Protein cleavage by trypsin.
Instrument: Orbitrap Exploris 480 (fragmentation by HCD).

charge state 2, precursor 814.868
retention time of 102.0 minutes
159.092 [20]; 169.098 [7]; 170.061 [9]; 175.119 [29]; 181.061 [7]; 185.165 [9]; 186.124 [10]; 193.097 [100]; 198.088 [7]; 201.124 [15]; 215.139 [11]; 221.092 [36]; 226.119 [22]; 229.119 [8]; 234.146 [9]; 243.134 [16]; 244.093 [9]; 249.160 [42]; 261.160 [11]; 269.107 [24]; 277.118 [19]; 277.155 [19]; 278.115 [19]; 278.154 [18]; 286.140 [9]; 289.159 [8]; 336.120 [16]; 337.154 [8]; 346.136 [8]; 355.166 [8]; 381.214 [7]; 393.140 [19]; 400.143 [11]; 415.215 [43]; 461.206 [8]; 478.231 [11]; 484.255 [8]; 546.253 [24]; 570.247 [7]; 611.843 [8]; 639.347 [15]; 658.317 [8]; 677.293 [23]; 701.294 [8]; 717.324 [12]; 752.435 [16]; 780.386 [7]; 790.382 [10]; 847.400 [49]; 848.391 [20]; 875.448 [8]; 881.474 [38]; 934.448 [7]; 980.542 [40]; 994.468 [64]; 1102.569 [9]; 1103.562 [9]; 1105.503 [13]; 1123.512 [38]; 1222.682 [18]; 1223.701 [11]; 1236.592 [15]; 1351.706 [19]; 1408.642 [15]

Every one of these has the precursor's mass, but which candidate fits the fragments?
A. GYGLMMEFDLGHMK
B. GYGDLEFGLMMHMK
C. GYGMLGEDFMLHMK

B
The matched b and y ions number 6 for A, 13 for B and 5 for C.

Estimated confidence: 99%
Identified fragments:
193.10	a2
994.47	y8
847.40	y7
415.22	y3
1123.51	y9
221.09	b2
269.11	internal MH
546.25	y4
677.29	y5
393.14	b4
277.12	internal EF
278.12	b3
278.15	y2
336.12	internal YGD
243.13	internal LE
1408.64	y12
201.12	internal DL-CO
1236.59	y10
1105.50	y9-H2O
215.14	internal LE-CO
790.38	y6
286.14	internal GDL
229.12	internal DL